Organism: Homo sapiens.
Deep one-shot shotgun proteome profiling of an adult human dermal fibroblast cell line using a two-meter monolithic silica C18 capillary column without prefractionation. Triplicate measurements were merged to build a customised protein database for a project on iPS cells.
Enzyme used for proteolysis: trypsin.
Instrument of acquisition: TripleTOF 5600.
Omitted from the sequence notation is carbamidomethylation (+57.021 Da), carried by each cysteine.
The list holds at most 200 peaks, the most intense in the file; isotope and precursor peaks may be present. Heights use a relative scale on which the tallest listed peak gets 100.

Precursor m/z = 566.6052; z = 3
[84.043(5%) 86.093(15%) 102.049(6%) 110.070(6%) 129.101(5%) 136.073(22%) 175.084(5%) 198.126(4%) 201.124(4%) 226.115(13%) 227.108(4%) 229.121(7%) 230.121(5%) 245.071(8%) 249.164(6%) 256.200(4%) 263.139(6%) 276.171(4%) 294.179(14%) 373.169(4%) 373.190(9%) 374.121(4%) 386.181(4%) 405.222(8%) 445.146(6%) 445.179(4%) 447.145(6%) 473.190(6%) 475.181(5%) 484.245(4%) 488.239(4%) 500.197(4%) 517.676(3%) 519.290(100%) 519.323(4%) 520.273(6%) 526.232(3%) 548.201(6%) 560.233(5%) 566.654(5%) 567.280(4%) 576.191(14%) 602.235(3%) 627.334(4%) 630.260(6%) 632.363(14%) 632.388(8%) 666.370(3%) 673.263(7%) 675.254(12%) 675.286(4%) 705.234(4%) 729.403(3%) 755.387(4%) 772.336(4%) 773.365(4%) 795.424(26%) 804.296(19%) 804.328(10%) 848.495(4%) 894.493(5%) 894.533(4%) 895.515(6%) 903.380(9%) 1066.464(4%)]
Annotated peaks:
  294.179 y2
  519.290 y4
  632.388 y5
  795.424 y6
  894.493 y7
  447.145 b4
  576.191 b5
  675.254 b6
  804.296 b7
  903.380 b8
  129.101 y1-H2O
  276.171 y2-H2O
  548.201 a5
  226.115 int PQ
  263.139 int VY
  84.043 E-H2O immonium
  86.093 L/I immonium
  136.073 Y immonium
Proposed peptide: MAEDEVEVYIPQFK
Certainty: 99%
Not ruled out: none
Modified residues: none | Calculated mass: 1696.8018 Da | Precursor error: -4.7 ppm | Share of listed intensity explained: 55% | Backbone bonds with an ion: 8 of 13 | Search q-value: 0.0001 | Protein match: Plasminogen activator inhibitor 2 (SERPINB2, P05120) | Location: 300-313 | Species: Homo sapiens | Residues whose order the peaks leave open: M1-D4, P11-Q12, F13-K14